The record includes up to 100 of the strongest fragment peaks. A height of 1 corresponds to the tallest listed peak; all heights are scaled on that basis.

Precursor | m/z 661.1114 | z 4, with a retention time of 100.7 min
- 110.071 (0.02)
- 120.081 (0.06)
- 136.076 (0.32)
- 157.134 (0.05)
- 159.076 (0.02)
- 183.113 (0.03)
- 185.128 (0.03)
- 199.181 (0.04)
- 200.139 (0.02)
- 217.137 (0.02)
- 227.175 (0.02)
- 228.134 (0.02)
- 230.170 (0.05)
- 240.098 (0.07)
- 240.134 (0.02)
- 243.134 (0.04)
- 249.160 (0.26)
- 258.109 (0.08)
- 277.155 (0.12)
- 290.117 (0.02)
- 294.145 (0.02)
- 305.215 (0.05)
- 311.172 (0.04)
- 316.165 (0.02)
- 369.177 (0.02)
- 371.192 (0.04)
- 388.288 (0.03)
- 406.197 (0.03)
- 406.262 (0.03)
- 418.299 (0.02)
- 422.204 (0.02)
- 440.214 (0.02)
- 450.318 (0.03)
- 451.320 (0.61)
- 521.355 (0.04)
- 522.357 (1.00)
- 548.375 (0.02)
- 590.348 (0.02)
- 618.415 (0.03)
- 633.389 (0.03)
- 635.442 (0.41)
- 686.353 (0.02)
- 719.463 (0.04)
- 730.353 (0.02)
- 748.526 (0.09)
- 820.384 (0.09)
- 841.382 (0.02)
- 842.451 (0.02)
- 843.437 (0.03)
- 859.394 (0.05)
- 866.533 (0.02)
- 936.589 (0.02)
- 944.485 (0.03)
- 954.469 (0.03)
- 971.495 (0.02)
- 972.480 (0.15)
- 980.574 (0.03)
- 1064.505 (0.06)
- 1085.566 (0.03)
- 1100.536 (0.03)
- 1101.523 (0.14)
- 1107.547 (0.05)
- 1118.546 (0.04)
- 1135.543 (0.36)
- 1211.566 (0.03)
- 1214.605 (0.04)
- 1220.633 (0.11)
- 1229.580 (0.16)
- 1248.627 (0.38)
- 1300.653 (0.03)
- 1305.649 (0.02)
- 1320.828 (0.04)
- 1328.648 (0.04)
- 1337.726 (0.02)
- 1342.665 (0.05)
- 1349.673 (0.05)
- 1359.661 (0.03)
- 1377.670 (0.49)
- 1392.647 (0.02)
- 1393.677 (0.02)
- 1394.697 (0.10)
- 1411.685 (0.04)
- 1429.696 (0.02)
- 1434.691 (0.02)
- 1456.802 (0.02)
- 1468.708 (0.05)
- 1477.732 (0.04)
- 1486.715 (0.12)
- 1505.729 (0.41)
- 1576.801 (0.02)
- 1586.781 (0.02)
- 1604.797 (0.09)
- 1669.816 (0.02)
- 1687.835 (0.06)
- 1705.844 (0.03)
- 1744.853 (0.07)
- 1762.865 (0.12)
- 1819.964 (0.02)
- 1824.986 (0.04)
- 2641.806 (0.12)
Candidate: YLEEERPFAIEQVTGMLLAK[TMTpro]
Posterior probability: 0.99
Modified residues: a TMTpro tag on K20
Calculated monoisotopic mass: 2640.4158 Da
Precursor error: +0.3 ppm
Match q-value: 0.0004
Measured neutral mass: 2640.416 Da
Identified fragments: {"imm F": 120.081, "imm Y": 136.076, "int AI-CO": 157.134, "int TG": 159.076, "int AI": 185.128, "int LL-CO": 199.181, "int QV-CO": 200.139, "int LL": 227.175, "int QV": 228.134, "int EQ-H2O": 240.098, "int LE": 243.134, "a(2)": 249.160, "int EQ": 258.109, "b(2)": 277.155, "int TGM": 290.117, "whole tag": 305.215, "int PFA": 316.165, "int IEQ": 371.192, "b(3)": 406.197, "y(1)": 451.320, "y(2)": 522.357, "y(3)-NH3": 618.415, "y(3)": 635.442, "int PFAIEQ": 686.353, "y(4)": 748.526, "b(6)": 820.384, "y(6)": 936.589, "y(15)-H2O++": 980.574, "b(8)": 1064.505, "a(9)": 1107.547, "b(9)": 1135.543, "a(10)": 1220.633, "b(10)": 1248.627, "a(11)": 1349.673, "b(11)-H2O": 1359.661, "b(11)": 1377.670, "a(12)": 1477.732, "b(12)": 1505.729, "a(13)": 1576.801, "b(13)-H2O": 1586.781, "b(13)": 1604.797, "b(14)-H2O": 1687.835, "b(14)": 1705.844, "b(15)-H2O": 1744.853, "b(15)": 1762.865}

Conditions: Taxonomy: Rattus norvegicus. Sample conditions: material: hippocampus; time: young adult (8 weeks old at start); tmt mix: ethanol gavage and water gavage rats; fraction: 5. Enzyme: trypsin. The peptides were measured on Q Exactive HF.